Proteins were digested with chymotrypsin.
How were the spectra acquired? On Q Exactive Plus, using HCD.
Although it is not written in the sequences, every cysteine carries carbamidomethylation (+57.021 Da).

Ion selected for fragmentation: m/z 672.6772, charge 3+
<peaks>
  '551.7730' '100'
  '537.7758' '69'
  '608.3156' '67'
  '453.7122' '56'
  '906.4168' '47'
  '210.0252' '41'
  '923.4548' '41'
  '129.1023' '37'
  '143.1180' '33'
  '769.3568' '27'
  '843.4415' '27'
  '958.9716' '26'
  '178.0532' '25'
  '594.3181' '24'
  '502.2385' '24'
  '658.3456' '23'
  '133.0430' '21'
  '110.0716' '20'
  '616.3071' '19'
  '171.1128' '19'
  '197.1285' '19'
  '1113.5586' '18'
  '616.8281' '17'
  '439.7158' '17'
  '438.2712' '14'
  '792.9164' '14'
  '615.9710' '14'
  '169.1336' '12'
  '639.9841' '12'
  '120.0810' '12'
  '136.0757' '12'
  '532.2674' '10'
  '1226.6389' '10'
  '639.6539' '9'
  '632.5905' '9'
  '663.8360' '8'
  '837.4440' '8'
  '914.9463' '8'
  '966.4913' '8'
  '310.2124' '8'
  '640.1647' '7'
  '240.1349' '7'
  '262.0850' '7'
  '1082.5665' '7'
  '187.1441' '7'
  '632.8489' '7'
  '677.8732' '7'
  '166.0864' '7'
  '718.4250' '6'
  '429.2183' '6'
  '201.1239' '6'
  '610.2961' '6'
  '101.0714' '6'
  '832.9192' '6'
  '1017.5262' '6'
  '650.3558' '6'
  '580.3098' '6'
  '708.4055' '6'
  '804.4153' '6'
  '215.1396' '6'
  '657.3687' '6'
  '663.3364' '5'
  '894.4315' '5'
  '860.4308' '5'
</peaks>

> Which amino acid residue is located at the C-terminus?
Y (tyrosine).

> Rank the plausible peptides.
1) VACTTEKIFEEKRELY (99%)

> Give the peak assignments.
- immonium F, 120.0810
- immonium C(cam), 133.0430
- immonium Y, 136.0757
- a2, 143.1180
- b2, 171.1128
- y4, 580.3098
- y14+++, 615.9710
- y14+++ iso1, 616.3071
- y15+++, 639.6539
- y15+++ iso1, 639.9841
- y10++, 677.8732
- y5, 708.4055
- y12++, 792.9164
- y6, 837.4440
- y13++, 843.4415
- y14-NH3++, 914.9463
- y14++, 923.4548
- y15++, 958.9716
- y7, 966.4913
- y8, 1113.5586
- y9, 1226.6389